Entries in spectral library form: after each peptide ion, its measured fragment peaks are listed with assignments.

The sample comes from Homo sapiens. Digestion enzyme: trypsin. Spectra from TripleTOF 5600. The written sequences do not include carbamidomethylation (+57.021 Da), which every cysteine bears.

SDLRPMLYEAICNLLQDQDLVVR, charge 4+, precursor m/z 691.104
	[86.096, 29] = imm. L/I
	[101.074, 16]
	[136.077, 26] = imm. Y
	[242.152, 11] = internal-LQ
	[244.097, 12]
	[274.188, 19] = y2+
	[275.080, 26]
	[293.116, 12] = internal-YE
	[373.260, 24] = y3+
	[388.154, 14]
	[388.179, 19]
	[456.212, 11]
	[472.255, 14] = b4+
	[486.339, 38] = y4+
	[488.751, 16] = b8++
	[501.246, 14]
	[553.281, 15] = b9++
	[569.308, 12] = b5+
	[572.278, 19]
	[578.812, 10]
	[583.379, 12]
	[588.799, 36] = b10++
	[600.270, 12]
	[601.368, 26] = y5+
	[611.339, 19]
	[634.365, 12]
	[672.350, 14]
	[684.333, 12]
	[700.351, 31] = b6+
	[712.388, 12] = y6-NH3+
	[728.377, 10] = y12-NH3++
	[729.389, 12]
	[729.442, 45] = y6+
	[730.430, 10]
	[737.392, 12]
	[746.446, 11]
	[763.386, 14]
	[774.430, 15]
	[785.428, 28]
	[787.434, 12]
	[813.421, 98] = b7+
	[839.421, 12]
	[844.452, 67] = y7+
	[844.494, 24]
	[926.446, 31]
	[927.510, 12]
	[948.499, 16] = a8+
	[954.524, 12] = y8-H2O+
	[955.506, 19] = y8-NH3+
	[972.489, 43]
	[972.523, 100] = y8+
	[972.546, 14]
	[976.455, 12]
	[976.509, 24] = b8+
	[1085.567, 16]
	[1085.613, 14] = y9+
	[1086.590, 19]
	[1087.561, 12]
	[1105.527, 28] = b9+
	[1106.581, 15]
	[1176.535, 31]
	[1176.594, 36] = b10+
	[1289.694, 12]
	[1290.677, 21]
Estimated confidence: firm

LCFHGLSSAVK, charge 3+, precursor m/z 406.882
	[86.095, 37] = imm. L/I
	[120.077, 12] = imm. F
	[136.073, 27]
	[147.109, 16]
	[175.114, 9]
	[218.148, 12]
	[230.122, 7]
	[249.160, 57]
	[261.153, 7]
	[277.152, 27]
	[280.112, 17]
	[282.108, 11]
	[290.144, 9]
	[333.179, 20]
	[342.160, 7]
	[345.224, 8]
	[351.187, 7]
	[363.193, 7]
	[389.218, 29]
	[398.197, 13]
	[399.725, 12] = y8++
	[401.188, 9]
	[412.165, 9]
	[413.174, 7]
	[428.135, 7]
	[445.166, 16]
	[446.274, 12]
	[447.266, 16]
	[460.245, 10]
	[473.257, 21] = y9++
	[473.277, 10] = y5-H2O+
	[480.269, 9]
	[521.297, 9]
	[524.265, 7]
	[529.241, 21]
	[531.206, 9]
	[536.273, 100]
	[536.297, 82]
	[553.269, 42] = y10++
	[553.286, 47]
	[553.305, 10]
	[560.335, 17]
	[560.366, 10]
	[573.336, 7]
	[604.352, 12] = y6+
	[615.263, 10] = b5+
	[624.342, 7]
	[629.324, 7]
	[649.364, 34]
	[658.284, 22]
	[661.378, 15] = y7+
	[661.399, 27]
	[670.377, 7]
	[707.340, 6]
	[798.449, 21] = y8+
	[842.353, 9]
	[860.358, 17]
	[973.461, 6] = b9+
Estimated confidence: firm